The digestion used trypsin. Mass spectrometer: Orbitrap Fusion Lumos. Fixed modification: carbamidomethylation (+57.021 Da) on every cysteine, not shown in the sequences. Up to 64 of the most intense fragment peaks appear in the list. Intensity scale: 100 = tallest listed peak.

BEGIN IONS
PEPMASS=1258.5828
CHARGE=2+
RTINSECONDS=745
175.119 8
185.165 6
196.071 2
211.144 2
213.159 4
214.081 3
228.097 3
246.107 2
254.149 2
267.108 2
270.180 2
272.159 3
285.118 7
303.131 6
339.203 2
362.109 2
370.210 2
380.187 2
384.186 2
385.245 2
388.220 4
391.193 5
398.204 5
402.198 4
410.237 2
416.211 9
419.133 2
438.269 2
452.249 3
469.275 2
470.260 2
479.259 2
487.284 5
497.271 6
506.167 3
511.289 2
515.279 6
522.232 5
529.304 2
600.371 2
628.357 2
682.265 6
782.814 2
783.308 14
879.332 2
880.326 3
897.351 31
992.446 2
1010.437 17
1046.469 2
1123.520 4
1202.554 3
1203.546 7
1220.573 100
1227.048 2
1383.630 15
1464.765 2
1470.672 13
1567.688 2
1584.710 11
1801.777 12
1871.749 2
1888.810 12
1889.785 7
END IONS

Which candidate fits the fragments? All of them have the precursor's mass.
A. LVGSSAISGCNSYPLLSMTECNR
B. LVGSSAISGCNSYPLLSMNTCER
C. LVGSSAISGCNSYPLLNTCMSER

LVGSSAISGCNSYPLLNTCMSER, choice C.

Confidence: firm
Interpreted peaks:
  175.119 y1
  185.165 a2
  211.144 PL internal
  213.159 b2
  228.097 SSA-H2O internal
  246.107 SSA internal
  254.149 SAI-H2O internal
  270.180 b3
  272.159 SAI internal
  303.131 GSSA internal
  339.203 b4-H2O
  362.109 CNS internal
  391.193 y3
  419.133 SGCN internal
  438.269 PLLN internal
  487.284 a6
  497.271 b6-H2O
  515.279 b6
  522.232 y4
  600.371 a7
  628.357 b7
  682.265 y5
  783.308 y6
  879.332 y7-H2O
  880.326 y7-NH3
  897.351 y7
  1010.437 y8
  1123.520 y9
  1202.554 y10-H2O
  1203.546 y10-NH3
  1220.573 y10
  1383.630 y11
  1470.672 y12
  1567.688 y13-NH3
  1584.710 y13
  1801.777 y15
  1871.749 y16-NH3
  1888.810 y16